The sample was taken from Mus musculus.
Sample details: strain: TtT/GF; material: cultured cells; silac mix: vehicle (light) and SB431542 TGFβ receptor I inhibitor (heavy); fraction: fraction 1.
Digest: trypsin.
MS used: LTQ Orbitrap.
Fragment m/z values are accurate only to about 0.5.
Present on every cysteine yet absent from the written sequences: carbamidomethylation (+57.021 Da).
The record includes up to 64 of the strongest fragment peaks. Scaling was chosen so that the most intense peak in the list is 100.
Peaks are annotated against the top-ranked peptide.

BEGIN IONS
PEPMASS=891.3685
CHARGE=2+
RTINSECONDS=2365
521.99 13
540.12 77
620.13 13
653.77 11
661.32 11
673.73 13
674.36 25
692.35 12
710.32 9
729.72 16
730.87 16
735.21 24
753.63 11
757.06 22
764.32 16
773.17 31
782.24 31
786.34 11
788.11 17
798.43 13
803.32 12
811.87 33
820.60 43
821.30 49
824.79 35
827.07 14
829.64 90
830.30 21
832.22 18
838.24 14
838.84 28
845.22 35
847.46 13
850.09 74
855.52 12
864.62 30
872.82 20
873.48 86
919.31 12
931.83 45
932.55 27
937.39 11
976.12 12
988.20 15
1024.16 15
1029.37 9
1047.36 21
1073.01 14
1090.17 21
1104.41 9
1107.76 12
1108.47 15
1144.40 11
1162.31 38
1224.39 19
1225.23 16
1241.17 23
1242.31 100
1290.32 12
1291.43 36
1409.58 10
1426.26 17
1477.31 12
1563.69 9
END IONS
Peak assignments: y5 at 540.12, y6 at 674.36, y7 at 788.11, y8 at 845.22, y9 at 932.55, y10 at 1047.36, y11 at 1162.31, y12 at 1291.43, y13++ at 710.32, y14++ at 753.63, y15 at 1563.69, y15++ at 782.24, b6 at 620.13, b7 at 735.21, b8 at 850.09, b9 at 937.39, b11 at 1108.47, b12 at 1242.31, y10-H2O at 1029.37, y11-H2O at 1144.40, b8-H2O at 832.22, b9-H2O at 919.31, b10-H2O at 976.12, b11-H2O at 1090.17, b12-H2O at 1224.39, b16++ or y16-H2O++ at 838.84, b12-H2O isotope at 1225.23
Peptide matches: {"SMGSQEDDSGNK(+6)PSSYS": 0.99}
Mods: a heavy SILAC label on K12
Share of listed intensity explained: 46%
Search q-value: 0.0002
Protein: COP9 signalosome complex subunit 3 (Cops3, O88543)
Measured neutral mass: 1780.722 Da
Order not shown by the fragments: S1-M2, P13-S17